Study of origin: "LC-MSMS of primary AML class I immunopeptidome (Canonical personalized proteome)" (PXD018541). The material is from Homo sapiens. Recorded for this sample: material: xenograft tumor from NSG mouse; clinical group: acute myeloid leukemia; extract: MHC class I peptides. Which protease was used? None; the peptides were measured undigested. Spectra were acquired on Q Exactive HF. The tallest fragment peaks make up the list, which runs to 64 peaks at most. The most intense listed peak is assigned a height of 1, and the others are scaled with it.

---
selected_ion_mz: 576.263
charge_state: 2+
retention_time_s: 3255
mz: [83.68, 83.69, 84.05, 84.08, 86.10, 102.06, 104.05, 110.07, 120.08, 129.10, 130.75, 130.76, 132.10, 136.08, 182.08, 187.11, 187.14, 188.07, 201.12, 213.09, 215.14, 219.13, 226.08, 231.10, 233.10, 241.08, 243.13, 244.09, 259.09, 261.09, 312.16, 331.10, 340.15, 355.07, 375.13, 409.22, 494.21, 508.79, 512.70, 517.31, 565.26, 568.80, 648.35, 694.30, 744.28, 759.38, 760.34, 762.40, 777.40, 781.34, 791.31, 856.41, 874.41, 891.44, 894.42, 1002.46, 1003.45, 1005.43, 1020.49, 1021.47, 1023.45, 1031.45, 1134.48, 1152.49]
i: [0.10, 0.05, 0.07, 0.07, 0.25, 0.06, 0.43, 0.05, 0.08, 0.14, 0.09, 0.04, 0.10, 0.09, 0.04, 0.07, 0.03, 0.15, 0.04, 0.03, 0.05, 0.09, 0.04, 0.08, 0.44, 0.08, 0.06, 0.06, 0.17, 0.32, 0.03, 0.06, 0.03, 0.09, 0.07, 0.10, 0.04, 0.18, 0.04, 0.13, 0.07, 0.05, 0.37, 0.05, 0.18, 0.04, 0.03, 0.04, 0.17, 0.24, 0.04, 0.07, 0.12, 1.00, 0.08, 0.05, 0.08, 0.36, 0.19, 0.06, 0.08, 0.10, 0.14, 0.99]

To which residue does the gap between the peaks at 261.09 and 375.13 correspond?
The two peaks differ by 114.04; this matches asparagine (N), residue mass 114.04.

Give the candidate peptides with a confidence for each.
MENEMRTQL [99%]

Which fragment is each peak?
* 84.05 = immonium E-18
* 86.10 = immonium L/I
* 102.06 = immonium E
* 104.05 = immonium M
* 132.10 = y1
* 226.08 = int. EN-18
* 233.10 = a2
* 243.13 = y2-17
* 244.09 = int. EN
* 261.09 = b2
* 375.13 = b3
* 517.31 = y4
* 648.35 = y5
* 759.38 = y6-18
* 777.40 = y6
* 791.31 = b6
* 874.41 = y7-17
* 891.44 = y7
* 1002.46 = y8-18
* 1003.45 = y8-17
* 1020.49 = y8